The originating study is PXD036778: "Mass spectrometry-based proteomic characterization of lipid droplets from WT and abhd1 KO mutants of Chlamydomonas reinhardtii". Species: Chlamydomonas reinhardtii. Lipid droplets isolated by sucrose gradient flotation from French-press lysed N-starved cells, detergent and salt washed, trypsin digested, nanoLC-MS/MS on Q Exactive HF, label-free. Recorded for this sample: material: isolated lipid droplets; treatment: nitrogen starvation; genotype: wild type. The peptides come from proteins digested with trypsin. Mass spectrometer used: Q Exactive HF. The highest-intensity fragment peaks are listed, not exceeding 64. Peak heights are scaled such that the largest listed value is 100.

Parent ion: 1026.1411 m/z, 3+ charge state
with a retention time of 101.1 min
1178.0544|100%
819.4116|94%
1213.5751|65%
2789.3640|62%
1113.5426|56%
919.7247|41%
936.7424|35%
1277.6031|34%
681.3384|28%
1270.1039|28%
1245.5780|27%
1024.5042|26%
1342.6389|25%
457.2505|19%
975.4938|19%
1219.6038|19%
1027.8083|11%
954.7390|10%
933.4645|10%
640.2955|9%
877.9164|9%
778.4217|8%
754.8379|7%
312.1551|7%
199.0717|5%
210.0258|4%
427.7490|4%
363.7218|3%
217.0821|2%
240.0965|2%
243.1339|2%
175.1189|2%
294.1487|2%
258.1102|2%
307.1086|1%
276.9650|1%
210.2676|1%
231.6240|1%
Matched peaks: 175.1189 [y1] | 199.0717 [b2-H2O] | 217.0821 [b2] | 312.1551 [b3-H2O] | 363.7218 [y6(2+)] | 427.7490 [y7(2+)] | 457.2505 [y4] | 640.2955 [b6-H2O] | 681.3384 [y11(2+)] | 819.4116 [y13(2+)] | 933.4645 [y15(2+)] | 1213.5751 [y20-CH4SO(2+)] | 1245.5780 [y20(2+)]
Peptide matches:
1. ESLEQAEYNM[Oxidation]LDLYC[Trioxidation]ERAQLRPGQR (35%)
2. anything else (65%)